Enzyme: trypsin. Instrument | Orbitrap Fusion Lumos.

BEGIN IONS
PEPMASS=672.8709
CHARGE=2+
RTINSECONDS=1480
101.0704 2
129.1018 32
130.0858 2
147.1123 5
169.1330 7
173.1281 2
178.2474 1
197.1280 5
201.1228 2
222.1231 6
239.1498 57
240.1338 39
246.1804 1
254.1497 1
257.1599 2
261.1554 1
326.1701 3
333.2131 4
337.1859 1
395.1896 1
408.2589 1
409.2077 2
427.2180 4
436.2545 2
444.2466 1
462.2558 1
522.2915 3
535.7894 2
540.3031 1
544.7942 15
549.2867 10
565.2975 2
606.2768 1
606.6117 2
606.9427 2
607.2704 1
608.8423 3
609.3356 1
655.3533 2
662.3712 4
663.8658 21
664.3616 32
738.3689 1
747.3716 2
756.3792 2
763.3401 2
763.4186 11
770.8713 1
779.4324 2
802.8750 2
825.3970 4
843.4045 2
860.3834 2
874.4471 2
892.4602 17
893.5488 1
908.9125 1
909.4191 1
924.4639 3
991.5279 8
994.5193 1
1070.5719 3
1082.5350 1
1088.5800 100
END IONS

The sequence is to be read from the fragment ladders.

Precursor (2+) at m/z 672.8709: neutral mass 1343.727 Da.

With water plus a proton (19.018) as the starting point, the y ladder from the C-terminus reads:
y1 147.1123: +128.0945 = K
y2 246.1804: +99.0681 = V
y3 333.2131: +87.0327 = S
y4 462.2558: +129.0427 = E
y5 549.2867: +87.0309 = S
y6 662.3712: +113.0845 = L/I
y7 763.4186: +101.0474 = T
y8 892.4602: +129.0416 = E
y9 991.5279: +99.0677 = V
y10 1088.5800: +97.0521 = P
Mass difference, last y ion to MH+: 256.15 = possibly K + Q

From these steps alone: [256.15 Da]PVETLSESVK. Any L could be I.

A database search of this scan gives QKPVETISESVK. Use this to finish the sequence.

256.15 = QK (calculated 256.154)
Whole peptide: calculated 1343.730 Da, measured 1343.727.

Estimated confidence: 99%
Matched peaks:
147.1123	y1
246.1804	y2
333.2131	y3
462.2558	y4
549.2867	y5
662.3712	y6
763.4186	y7
892.4602	y8
991.5279	y9
1088.5800	y10
544.7942	y10++
608.8423	y11++
257.1599	b2
129.1018	y1-H2O
130.0858	y1-NH3
444.2466	y4-H2O
874.4471	y8-H2O
1070.5719	y10-H2O
535.7894	y10-H2O++
239.1498	b2-H2O
240.1338	b2-NH3
337.1859	b3-NH3
436.2545	b4-NH3
565.2975	b5-NH3
779.4324	b7-NH3
994.5193	b9-H2O
1082.5350	b10-NH3
101.0704	a1
663.8658	prec-H2O++
664.3616	prec-NH3++
169.1330	PV-CO internal
173.1281	IS-CO internal
197.1280	PV internal
201.1228	IS internal
326.1701	PVE internal
427.2180	PVET internal
540.3031	PVETI internal